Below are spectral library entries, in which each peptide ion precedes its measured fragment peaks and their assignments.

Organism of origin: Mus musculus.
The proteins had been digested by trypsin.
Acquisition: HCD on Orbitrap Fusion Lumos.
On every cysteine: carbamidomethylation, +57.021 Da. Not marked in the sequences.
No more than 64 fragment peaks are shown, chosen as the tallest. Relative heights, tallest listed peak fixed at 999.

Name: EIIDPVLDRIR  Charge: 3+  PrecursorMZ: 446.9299
#1 129.065 / 27
#2 149.023 / 25
#3 161.644 / 17
#4 169.133 / 54 = int PV-CO
#5 175.118 / 56 = y1
#6 178.228 / 29
#7 178.242 / 23
#8 197.128 / 161 = int PV
#9 201.122 / 35 = int ID-CO
#10 215.138 / 150 = a2
#11 222.655 / 60 = y3^2
#12 229.117 / 36 = int ID
#13 257.119 / 21
#14 263.329 / 21
#15 290.182 / 38
#16 336.711 / 34 = y5^2
#17 343.019 / 43
#18 359.031 / 39
#19 361.027 / 139
#20 386.244 / 30 = y6^2
#21 426.267 / 23
#22 434.772 / 999 = y7^2
#23 444.304 / 27 = y3
#24 492.284 / 106 = y8^2
#25 548.828 / 86 = y9^2
#26 612.386 / 25
#27 655.388 / 69 = y5-NH3
#28 754.451 / 33 = y6-NH3
#29 866.415 / 24
Match confidence: high, 99%

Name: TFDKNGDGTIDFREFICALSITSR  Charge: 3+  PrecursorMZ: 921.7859
#1 157.133 / 52
#2 169.096 / 83
#3 173.129 / 50
#4 175.118 / 126 = y1
#5 178.231 / 143
#6 185.165 / 70
#7 199.107 / 52
#8 203.121 / 116
#9 215.140 / 72 = int TI
#10 221.128 / 505 = a2
#11 226.118 / 263
#12 227.102 / 54
#13 229.121 / 52
#14 240.134 / 91
#15 244.129 / 203 = int DK
#16 245.126 / 97 = y2-NH3
#17 249.123 / 121 = b2
#18 265.118 / 73
#19 274.124 / 68 = int IC
#20 287.236 / 54
#21 341.147 / 70
#22 357.167 / 65
#23 364.149 / 127 = b3
#24 606.288 / 84 = b5
#25 663.319 / 65
#26 687.333 / 71
#27 690.360 / 118
#28 708.355 / 68
#29 747.426 / 67 = y7
#30 761.316 / 61 = b7-NH3
#31 791.408 / 102 = y13-H2O^2
#32 800.418 / 999 = y13^2
#33 801.076 / 112
#34 839.413 / 100
#35 857.930 / 82 = y14^2
#36 894.504 / 86
#37 898.411 / 69
#38 907.459 / 150 = y8
#39 916.109 / 73 = parent-NH3^3
#40 927.469 / 74
#41 993.507 / 610 = y17^2
#42 1041.535 / 81
#43 1051.530 / 103
#44 1079.530 / 359 = y19^2
#45 1080.033 / 555 = y19^2 isotope
#46 1090.518 / 84
#47 1128.048 / 112 = y20-NH3^2
#48 1128.535 / 89
#49 1136.555 / 449 = y20^2
#50 1137.052 / 808 = y20^2 isotope
#51 1167.616 / 113 = y10
#52 1192.089 / 103
#53 1201.584 / 69
#54 1208.617 / 159
#55 1249.605 / 94 = y22-NH3^2
#56 1258.623 / 177
#57 1321.684 / 89
Match confidence: high, 99%